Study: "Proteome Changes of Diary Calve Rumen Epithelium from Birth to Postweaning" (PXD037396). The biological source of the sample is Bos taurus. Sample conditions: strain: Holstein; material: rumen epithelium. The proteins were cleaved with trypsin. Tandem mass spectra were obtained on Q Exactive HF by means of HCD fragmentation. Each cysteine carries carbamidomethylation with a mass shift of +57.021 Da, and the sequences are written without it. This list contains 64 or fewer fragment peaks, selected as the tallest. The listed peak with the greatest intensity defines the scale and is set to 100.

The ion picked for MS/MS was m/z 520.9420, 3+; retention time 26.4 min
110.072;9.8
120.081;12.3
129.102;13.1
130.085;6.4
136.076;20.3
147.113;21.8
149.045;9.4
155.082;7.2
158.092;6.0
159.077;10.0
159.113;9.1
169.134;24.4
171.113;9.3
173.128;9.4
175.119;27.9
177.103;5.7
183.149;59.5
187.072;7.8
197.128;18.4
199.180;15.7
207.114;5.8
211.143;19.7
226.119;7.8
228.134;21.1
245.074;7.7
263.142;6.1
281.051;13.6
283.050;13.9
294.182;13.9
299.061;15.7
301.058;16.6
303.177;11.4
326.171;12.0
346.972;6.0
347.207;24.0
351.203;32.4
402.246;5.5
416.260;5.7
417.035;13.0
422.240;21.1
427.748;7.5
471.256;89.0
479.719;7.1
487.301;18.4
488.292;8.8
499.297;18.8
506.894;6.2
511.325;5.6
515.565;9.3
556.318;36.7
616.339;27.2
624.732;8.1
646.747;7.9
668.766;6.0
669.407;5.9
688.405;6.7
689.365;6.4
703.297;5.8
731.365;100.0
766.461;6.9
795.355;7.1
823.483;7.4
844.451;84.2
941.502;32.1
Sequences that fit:
- GETGPAGPAGPIGPVGAR	90%
Molecular formula: C67H109N21O22; Monoisotopic mass: 1559.8056 Da; Precursor mass error: -0.9 ppm; Intensity explained: 14%; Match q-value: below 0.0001; From protein: Collagen alpha-1(I) chain (COL1A1, P02453); Location: 1066-1083; Neutral mass: 1559.804 Da; Residues whose order the peaks leave open: G1-E2, T3-A9, G16-A17
Peaks accounted for:
110.072;9.8 (unknown)
120.081;12.3 (unknown)
129.102;13.1 (unknown)
130.085;6.4 (unknown)
136.076;20.3 (unknown)
147.113;21.8 (unknown)
149.045;9.4 (unknown)
155.082;7.2 (unknown)
158.092;6.0 (y1-NH3)
159.077;10.0 (a2)
159.113;9.1 (unknown)
169.134;24.4 (unknown)
171.113;9.3 (unknown)
173.128;9.4 (unknown)
175.119;27.9 (y1)
177.103;5.7 (unknown)
183.149;59.5 (unknown)
187.072;7.8 (b2)
197.128;18.4 (unknown)
199.180;15.7 (unknown)
207.114;5.8 (unknown)
211.143;19.7 (unknown)
226.119;7.8 (unknown)
228.134;21.1 (unknown)
245.074;7.7 (unknown)
263.142;6.1 (unknown)
281.051;13.6 (unknown)
283.050;13.9 (unknown)
294.182;13.9 (unknown)
299.061;15.7 (unknown)
301.058;16.6 (unknown)
303.177;11.4 (y3)
326.171;12.0 (unknown)
346.972;6.0 (unknown)
347.207;24.0 (unknown)
351.203;32.4 (unknown)
402.246;5.5 (y4)
416.260;5.7 (unknown)
417.035;13.0 (unknown)
422.240;21.1 (unknown)
427.748;7.5 (unknown)
471.256;89.0 (unknown)
479.719;7.1 (unknown)
487.301;18.4 (unknown)
488.292;8.8 (unknown)
499.297;18.8 (y5)
506.894;6.2 (unknown)
511.325;5.6 (unknown)
515.565;9.3 (unknown)
556.318;36.7 (y6)
616.339;27.2 (unknown)
624.732;8.1 (unknown)
646.747;7.9 (unknown)
668.766;6.0 (unknown)
669.407;5.9 (y7)
688.405;6.7 (unknown)
689.365;6.4 (unknown)
703.297;5.8 (unknown)
731.365;100.0 (unknown)
766.461;6.9 (y8)
795.355;7.1 (b10)
823.483;7.4 (y9)
844.451;84.2 (unknown)
941.502;32.1 (unknown)
Likely also present: VPLDEALQR (2+), giving 197.128 = b2 | 416.260 = y3 | 487.301 = y4 | 616.339 = y5 | 731.365 = y6 | 844.451 = y7 | 941.502 = y8